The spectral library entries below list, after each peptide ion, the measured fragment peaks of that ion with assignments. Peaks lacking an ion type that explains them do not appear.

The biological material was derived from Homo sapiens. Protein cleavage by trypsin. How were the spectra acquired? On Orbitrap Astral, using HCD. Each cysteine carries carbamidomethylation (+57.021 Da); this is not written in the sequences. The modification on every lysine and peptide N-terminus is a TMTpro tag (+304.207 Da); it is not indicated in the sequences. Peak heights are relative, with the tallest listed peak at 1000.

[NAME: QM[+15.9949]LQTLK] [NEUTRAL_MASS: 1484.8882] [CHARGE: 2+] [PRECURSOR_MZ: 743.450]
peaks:
433.272  881 = b1
451.318  928 = y1
564.409  252 = y2
580.306  222 = b2
757.455  405 = b4-64
858.497  355 = b5-64
906.591  1000 = y5
922.493  285 = b5
Reliability: very high, 98%

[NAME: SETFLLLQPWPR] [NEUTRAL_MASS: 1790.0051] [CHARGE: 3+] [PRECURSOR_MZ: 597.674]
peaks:
120.080  823 = immonium F
159.091  167 = immonium W
175.119  151 = y1
199.180  121 = int. LL-28
227.175  81 = int. LL
242.148  178 = int. LQ
255.144  436 = y2-17
272.170  275 = y2
284.138  161 = int. PW
392.251  76 = b1
458.254  59 = y3
521.286  125 = b2
555.302  874 = y4
604.325  186 = b3-18
622.334  469 = b3
666.342  191 = y5-17
683.360  259 = y5
741.411  76 = a4
751.393  67 = b4-18
769.404  1000 = b4
796.446  287 = y6
882.490  550 = b5
909.527  182 = y7
995.566  171 = b6
Reliability: very high, 99%

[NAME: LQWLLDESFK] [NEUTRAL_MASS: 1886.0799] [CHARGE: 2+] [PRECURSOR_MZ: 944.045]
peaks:
120.079  261 = immonium F
305.214  377 = whole tag
390.303  424 = a1
418.296  233 = b1
451.317  722 = y1
518.368  281 = a2
546.355  1000 = b2
598.393  250 = y2
685.422  931 = y3
704.436  209 = a3
732.431  511 = b3
845.523  467 = b4
911.474  320 = y5-18
929.502  704 = y5
1073.636  665 = b6
Reliability: very high, 99%

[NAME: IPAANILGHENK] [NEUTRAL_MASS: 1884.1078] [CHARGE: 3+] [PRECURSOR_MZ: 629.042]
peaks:
110.071  713 = immonium H
305.214  770 = whole tag
354.178  439 = int. PAAN
390.301  393 = a1
418.298  1000 = b1
586.388  425 = b3
734.424  483 = y11^2+
771.469  747 = b5
831.464  467 = y4
888.493  755 = y5
Reliability: very high, 99%